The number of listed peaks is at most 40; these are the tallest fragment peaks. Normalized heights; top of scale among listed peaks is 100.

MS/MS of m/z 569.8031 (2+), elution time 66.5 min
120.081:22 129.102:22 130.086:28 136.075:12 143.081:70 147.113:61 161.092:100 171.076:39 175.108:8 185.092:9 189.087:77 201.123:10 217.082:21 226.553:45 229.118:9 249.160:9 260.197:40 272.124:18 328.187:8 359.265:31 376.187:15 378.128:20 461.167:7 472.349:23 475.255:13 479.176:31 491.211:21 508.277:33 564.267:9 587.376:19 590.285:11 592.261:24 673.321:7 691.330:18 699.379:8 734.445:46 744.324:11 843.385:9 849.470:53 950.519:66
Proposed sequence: STTDFDIVIK (firm)
PTMs: none
Calculated mass: 1137.5918 Da
Mass error: -0.1 ppm
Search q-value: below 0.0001
Protein match: Uncharacterized protein (Ferpe_1343, H9UD27)
Location: 356-365
Taxon: Fervidobacterium pennivorans
Peptide ends: one end was not made by the enzyme
Order not shown by the fragments: S1-T2
Peak assignments:
161.092 a2
189.087 b2
950.519 y8
147.113 y1
849.470 y7
734.445 y6
260.197 y2
171.076 b2-H2O
479.176 int. TDFD
359.265 y3
130.086 y1-NH3
472.349 y4
120.081 imm. F
129.102 y1-H2O
491.211 int. DFDI
217.082 int. TD
378.128 int. DFD
587.376 y5
272.124 b3-H2O
376.187 int. FDI
475.255 int. FDIV
201.123 int. DI-CO
229.118 int. DI
328.187 int. DIV

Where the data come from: In terms of species, the sample is from Fervidobacterium pennivorans DSM 9078. The sample: strain: DSM 9078; genome: CP003260. Protease used: trypsin. Source instrument: Orbitrap Exploris 480.